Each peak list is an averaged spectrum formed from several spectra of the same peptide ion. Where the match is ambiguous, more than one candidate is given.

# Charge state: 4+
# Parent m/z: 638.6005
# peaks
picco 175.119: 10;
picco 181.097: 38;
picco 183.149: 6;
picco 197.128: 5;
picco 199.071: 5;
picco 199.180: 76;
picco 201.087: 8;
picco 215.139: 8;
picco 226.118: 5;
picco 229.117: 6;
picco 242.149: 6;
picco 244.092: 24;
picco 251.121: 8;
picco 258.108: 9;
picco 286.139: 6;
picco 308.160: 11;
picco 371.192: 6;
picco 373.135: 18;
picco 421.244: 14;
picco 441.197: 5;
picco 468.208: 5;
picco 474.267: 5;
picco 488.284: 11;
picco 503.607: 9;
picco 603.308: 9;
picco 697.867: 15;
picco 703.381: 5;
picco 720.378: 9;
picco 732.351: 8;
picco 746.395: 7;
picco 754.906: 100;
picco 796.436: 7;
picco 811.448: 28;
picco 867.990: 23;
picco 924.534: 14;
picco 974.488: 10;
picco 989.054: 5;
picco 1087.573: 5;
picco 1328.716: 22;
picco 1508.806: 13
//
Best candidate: [Carbamidomethyl]-IIDGAELLIPMAGLINKEDELAR
P(correct): 65%
Runners-up: IIDGAELLIPM[Carbamidomethyl]AGLINKEDELAR (20%)
Localization is not certain.
Source protein: Valine--tRNA ligase (valS, P07118)
Position in protein: 869-891
Fragment ions, assuming the first: 1328.716 y(12); 488.284 y(4); 175.119 y(1); 974.488 y(8); 603.308 y(5); 732.351 y(6); 1087.573 y(9)

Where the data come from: The biological material was derived from Escherichia coli. The fragmentation method was HCD.